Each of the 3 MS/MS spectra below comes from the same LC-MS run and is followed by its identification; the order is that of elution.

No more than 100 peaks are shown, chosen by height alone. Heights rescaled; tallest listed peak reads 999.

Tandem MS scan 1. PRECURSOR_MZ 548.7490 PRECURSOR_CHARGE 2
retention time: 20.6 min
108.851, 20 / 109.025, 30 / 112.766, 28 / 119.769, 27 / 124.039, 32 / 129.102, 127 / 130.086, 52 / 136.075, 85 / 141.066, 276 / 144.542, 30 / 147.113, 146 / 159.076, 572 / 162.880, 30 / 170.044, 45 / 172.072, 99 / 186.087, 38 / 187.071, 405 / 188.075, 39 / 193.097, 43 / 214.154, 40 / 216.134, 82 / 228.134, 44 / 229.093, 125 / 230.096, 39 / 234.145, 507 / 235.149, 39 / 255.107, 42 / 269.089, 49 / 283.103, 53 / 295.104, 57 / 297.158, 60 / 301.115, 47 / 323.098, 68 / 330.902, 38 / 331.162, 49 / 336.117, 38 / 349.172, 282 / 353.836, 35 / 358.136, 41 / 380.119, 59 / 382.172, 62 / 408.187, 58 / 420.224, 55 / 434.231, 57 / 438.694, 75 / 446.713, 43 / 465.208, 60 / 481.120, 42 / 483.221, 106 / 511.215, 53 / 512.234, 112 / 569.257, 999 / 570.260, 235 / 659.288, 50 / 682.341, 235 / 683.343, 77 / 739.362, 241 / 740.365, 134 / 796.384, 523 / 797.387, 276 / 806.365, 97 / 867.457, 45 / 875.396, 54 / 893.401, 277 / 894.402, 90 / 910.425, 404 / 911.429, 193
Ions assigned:
129.102,y1-H2O
130.086,y1-NH3
136.075,imm. Y
147.113,y1
159.076,a2
172.072,NG internal
187.071,b2
188.075,b2 iso1
216.134,y2-H2O
228.134,GGI internal
229.093,NGG internal
230.096,NGG internal iso1
234.145,y2
235.149,y2 iso1
283.103,b3-H2O
301.115,b3
331.162,y3-H2O
336.117,GYD internal
349.172,y3
358.136,b4
446.713,y9-H2O²⁺
511.215,b6-NH3
512.234,y4
569.257,y5
570.260,y5 iso1
682.341,y6
683.343,y6 iso1
739.362,y7
740.365,y7 iso1
796.384,y8
797.387,y8 iso1
893.401,y9-NH3
894.402,y9-NH3 iso1
910.425,y9
911.429,y9 iso1
Putative peptide: GENGGIGYDSK - firm, 99%
Mods: none; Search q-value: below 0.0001

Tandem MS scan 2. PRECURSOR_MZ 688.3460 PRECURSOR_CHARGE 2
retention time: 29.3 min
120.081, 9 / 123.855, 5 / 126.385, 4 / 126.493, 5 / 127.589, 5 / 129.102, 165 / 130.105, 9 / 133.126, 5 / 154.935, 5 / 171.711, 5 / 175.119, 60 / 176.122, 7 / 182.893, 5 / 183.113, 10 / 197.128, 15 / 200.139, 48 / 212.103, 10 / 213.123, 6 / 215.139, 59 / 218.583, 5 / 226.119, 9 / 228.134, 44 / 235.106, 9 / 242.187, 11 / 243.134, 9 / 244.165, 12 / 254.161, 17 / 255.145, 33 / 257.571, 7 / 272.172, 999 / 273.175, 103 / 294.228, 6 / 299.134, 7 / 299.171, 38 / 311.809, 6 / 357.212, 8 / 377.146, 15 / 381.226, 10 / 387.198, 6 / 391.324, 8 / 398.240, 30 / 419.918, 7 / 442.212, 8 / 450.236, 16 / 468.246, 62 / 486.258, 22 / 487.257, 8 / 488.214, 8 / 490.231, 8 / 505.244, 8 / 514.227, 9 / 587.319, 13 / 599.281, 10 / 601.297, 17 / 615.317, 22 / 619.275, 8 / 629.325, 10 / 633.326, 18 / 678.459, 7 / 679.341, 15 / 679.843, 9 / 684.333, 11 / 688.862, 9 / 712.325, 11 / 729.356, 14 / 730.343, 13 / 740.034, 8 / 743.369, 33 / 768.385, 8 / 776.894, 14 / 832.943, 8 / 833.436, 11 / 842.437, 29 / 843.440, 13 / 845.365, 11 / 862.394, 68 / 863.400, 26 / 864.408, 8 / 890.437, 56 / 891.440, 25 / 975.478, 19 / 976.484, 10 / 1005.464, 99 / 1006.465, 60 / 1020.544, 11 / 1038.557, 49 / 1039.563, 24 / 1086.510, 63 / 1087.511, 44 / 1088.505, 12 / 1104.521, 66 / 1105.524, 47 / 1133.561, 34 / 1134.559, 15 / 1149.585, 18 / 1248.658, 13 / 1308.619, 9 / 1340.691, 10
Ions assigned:
120.081,imm. F
175.119,y1
176.122,y1 iso1
215.139,a2
242.187,LK internal
243.134,b2
254.161,y2-H2O
255.145,y2-NH3
272.172,y2
273.175,y2 iso1
357.212,LKD internal
377.146,DFN internal
387.198,y3
468.246,b4-H2O
486.258,b4
487.257,b4 iso1
490.231,DFNL internal
505.244,KDFN internal
601.297,b10²⁺
615.317,b5-H2O
629.325,y5
633.326,b5
679.341,prec-H2O²⁺
679.843,prec-H2O²⁺ iso1
729.356,b6-H2O
730.343,b6-NH3
743.369,y6
842.437,b7-H2O
843.440,b7-H2O iso1
890.437,y7
891.440,y7 iso1
1005.464,y8
1006.465,y8 iso1
1086.510,b9-H2O
1087.511,b9-H2O iso1
1104.521,b9
1105.524,b9 iso1
1133.561,y9
1134.559,y9 iso1
Putative peptide: ELKDFNLEDPR - firm, 99%
Mods: none; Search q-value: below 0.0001
Probably co-isolated: NLAVLPNSNTPVSSTSVHPK/3 at m/z 688.04, with b2 228.134, y2 244.165, b3 299.171, y3 381.226, b4 398.240, y10 1038.557, y13 1340.691

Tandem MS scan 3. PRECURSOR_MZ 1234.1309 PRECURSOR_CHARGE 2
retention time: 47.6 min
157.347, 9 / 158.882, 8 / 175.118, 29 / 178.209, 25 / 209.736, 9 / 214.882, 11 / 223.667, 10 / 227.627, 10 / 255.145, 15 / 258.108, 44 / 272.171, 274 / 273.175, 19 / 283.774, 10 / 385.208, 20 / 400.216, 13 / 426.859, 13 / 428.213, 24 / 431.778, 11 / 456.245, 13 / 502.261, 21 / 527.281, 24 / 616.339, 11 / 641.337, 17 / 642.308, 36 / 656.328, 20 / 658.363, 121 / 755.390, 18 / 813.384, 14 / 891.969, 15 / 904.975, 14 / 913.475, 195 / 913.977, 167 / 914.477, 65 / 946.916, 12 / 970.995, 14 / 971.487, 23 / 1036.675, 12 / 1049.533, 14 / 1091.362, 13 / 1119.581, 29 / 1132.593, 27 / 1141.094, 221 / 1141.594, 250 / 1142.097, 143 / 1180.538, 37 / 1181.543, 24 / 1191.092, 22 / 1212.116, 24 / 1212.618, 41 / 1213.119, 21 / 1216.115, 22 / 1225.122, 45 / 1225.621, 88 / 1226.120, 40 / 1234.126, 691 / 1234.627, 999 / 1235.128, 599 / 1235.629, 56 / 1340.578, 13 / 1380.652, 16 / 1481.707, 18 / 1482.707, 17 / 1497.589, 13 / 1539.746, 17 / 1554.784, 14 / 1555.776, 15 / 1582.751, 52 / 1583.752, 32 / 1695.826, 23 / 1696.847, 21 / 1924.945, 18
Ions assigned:
175.118,y1
255.145,y2-NH3
258.108,b3
272.171,y2
273.175,y2 iso1
385.208,LGVD internal
400.216,a5
428.213,b5
502.261,y4
527.281,b6
641.337,y5-NH3
642.308,b7
658.363,y5
755.390,b8
813.384,y7-NH3
913.475,y16²⁺
913.977,y16²⁺ iso1
914.477,y16²⁺ iso2
970.995,y17²⁺
1141.094,y21²⁺
1141.594,y21²⁺ iso1
1142.097,y21²⁺ iso2
1180.538,y10-NH3
1181.543,y10-NH3 iso1
1225.122,prec-H2O²⁺
1225.621,prec-NH3²⁺
1226.120,prec-NH3²⁺ iso1
1234.126,prec²⁺
1234.627,prec²⁺ iso1
1235.128,prec²⁺ iso2
1235.629,prec²⁺ iso3
1380.652,y12-NH3
1481.707,y13-NH3
1482.707,y13-NH3 iso1
1582.751,y14-NH3
1583.752,y14-NH3 iso1
1695.826,y15-NH3
Putative peptide: ADALGVDIITTSLGYFGDRTEPR - good, 90%
Mods: none; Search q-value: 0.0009

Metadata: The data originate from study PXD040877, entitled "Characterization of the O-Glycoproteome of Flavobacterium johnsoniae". Material from Flavobacterium johnsoniae UW101 was analysed. Sample details: strain: UW101; extract: SDS-PAGE gel bands, trypsin digest. Protein cleavage by trypsin. The instrument used was Orbitrap Fusion Lumos.